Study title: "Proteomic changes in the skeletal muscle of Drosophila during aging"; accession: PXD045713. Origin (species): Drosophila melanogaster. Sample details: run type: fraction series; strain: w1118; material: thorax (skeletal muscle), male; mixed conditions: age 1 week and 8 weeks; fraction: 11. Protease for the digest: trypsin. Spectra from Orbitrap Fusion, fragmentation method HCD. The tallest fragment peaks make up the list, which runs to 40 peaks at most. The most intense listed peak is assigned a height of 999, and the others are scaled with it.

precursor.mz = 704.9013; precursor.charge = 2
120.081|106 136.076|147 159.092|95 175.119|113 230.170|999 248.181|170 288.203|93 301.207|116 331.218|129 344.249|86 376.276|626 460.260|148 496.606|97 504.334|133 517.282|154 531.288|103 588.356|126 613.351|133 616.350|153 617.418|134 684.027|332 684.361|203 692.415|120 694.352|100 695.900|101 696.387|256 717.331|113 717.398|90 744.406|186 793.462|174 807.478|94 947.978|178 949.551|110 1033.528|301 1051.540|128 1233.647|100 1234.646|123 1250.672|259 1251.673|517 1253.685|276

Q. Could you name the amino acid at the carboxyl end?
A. It is lysine (K).

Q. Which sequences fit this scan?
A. (tmt)-TEGVTSTGAK(tmt), 90%

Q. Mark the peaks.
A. 230.17: tag ion, 376.28: y1, 1033.53: b9, 696.39: prec-NH3^2, 793.46: y6, 517.28: b3, 616.35: b4, 460.26: b2, 504.33: y3, 331.22: b1, 588.36: y4-NH3, 692.42: y5, 949.55: y8, 531.29: y9-NH3^2, 695.90: prec-H2O^2, 717.40: b5